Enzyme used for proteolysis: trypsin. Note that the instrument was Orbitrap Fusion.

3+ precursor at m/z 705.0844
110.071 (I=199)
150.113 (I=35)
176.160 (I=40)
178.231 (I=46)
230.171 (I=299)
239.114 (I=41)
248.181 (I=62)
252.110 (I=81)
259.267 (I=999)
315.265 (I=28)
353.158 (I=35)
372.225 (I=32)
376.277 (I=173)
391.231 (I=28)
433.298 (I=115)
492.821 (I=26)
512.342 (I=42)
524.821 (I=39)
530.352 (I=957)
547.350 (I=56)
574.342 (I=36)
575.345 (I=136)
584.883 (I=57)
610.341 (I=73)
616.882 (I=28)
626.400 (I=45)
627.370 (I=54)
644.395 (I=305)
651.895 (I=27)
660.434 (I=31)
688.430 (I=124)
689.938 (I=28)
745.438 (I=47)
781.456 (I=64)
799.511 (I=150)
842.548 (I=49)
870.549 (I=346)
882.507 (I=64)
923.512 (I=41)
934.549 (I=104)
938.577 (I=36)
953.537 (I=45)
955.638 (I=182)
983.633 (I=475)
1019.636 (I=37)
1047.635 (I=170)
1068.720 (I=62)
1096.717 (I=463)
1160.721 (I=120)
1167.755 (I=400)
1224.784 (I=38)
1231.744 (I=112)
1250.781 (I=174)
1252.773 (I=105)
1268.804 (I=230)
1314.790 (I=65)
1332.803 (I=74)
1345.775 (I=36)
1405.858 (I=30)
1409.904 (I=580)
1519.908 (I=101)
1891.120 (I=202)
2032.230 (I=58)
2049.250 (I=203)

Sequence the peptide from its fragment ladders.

The precursor ion at m/z 705.0844 carries charge 3+, so its neutral mass is 2112.231 Da.

From a start of water plus a proton (19.018), the y ions read from the C-terminal end:
y1 376.277: +357.259 = K(+229.16)
y2 433.298: +57.021 = G
y3 530.352: +97.054 = P
y4 644.395: +114.043 = N
y5 781.456: +137.061 = H
y6 882.507: +101.051 = T
y7 953.537: +71.030 = A
From the final y ion to the full peptide (MH+): 1159.70 = a gap that this step does not resolve

With a proton (1.007) as the starting point, the b ladder from the N-terminus reads:
b 934.549: +933.542 = a gap that this step does not resolve
b 1047.635: +113.086 = L/I
b 1160.721: +113.086 = L/I
b 1231.744: +71.023 = A
b 1332.803: +101.059 = T

That gives [933.542]LLATHNPGK(tmt); these steps do not settle the rest. Any L could be I.

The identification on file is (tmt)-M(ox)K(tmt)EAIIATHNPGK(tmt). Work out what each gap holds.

(tmt)-M(ox)K(tmt)EA accounts for the 933.542 gap (calc. 933.536).
Its calculated mass is 2112.233 Da, and the precursor gives 2112.231.

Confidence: 99%
Annotated peaks:
530.352,y3+
983.633,b5-CH4SO+
1096.717,b6-CH4SO+
1167.755,b7-CH4SO+
870.549,b4-CH4SO+
644.395,y4+
230.171,cleaved tag
1268.804,b8-CH4SO+
110.071,immonium H
376.277,y1+
1047.635,b5+
799.511,b3-CH4SO+
1160.721,b6+
433.298,y2+
1231.744,b7+
934.549,b4+
1519.908,b10-CH4SO+
1332.803,b8+
1314.790,b8-H2O+
882.507,y6+
781.456,y5+
627.370,y4-NH3+
953.537,y7+
512.342,y3-H2O+
1019.636,a5+
353.158,internal-THN
1405.858,b9-CH4SO+
391.231,y5++